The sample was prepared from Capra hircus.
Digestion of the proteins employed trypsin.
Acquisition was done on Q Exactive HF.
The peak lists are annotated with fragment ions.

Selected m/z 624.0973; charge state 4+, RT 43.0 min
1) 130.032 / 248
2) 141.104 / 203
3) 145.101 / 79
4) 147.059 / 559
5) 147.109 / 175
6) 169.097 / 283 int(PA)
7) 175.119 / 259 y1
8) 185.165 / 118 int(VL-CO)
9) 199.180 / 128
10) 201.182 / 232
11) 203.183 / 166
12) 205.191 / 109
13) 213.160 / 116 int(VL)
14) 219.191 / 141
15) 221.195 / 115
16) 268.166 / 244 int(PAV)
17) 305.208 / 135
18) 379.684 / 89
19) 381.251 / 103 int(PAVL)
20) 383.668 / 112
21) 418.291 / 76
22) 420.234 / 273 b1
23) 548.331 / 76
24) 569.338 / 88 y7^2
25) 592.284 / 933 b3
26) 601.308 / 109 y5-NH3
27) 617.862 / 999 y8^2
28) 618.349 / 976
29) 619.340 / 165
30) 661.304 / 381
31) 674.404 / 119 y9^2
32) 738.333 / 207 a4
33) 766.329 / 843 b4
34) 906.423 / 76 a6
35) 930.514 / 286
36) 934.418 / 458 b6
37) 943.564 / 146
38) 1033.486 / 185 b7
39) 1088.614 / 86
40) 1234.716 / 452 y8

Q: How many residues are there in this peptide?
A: A total of 17 residues.

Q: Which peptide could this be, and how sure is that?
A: {"[iTRAQ8plex]-DGDC[Propionamide]PAVLIPSK[iTRAQ8plex]PFAQR": "90%"}

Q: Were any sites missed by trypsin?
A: No missed cleavages.

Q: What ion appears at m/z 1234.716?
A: The ion observed at m/z 1234.716 is y8. It represents the last 8 residues (PSKPFAQR), charge 1+.

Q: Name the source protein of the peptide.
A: Choline transporter-like protein (A0A8C2NMN7), residues 155 to 171 (shared; other genes: 3).